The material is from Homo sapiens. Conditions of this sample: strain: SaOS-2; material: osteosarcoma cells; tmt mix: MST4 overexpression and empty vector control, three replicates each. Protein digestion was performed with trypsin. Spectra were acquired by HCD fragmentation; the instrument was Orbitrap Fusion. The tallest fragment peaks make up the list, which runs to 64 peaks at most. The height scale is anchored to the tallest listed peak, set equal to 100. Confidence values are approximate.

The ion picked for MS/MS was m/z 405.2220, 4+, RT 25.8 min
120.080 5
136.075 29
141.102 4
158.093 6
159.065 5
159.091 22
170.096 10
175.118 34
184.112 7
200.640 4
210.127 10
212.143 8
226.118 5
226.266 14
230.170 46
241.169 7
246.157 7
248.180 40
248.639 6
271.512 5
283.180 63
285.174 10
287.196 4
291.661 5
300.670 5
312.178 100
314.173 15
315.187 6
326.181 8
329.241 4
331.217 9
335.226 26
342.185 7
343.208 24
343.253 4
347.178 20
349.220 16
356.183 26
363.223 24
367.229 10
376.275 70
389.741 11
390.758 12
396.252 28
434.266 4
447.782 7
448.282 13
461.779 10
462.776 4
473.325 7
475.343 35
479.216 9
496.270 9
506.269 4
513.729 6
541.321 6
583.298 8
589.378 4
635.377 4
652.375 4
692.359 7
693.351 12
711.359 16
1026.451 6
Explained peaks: {"y1": 376.275, "y2": 475.343, "b1": 367.229, "b2": 496.270, "b2²⁺": 248.639, "b3": 583.298, "b4": 711.359, "b4²⁺": 356.183, "b6²⁺": 479.216, "b4-H2O": 693.351, "b4-H2O²⁺": 347.178, "b7-H2O": 1026.451, "b7-H2O²⁺": 513.729, "intact tag": 230.170}
Suggested sequence: [TMT6plex]-HESQMDSVVK[TMT6plex]
Conf.: 99%
Modified residues: a TMT 6/10/11-plex tag on the N-terminus and a TMT 6/10/11-plex tag on K10 | Formula: C63[13C]8H118N16[15N]2O22S | Share of listed intensity explained: 29% | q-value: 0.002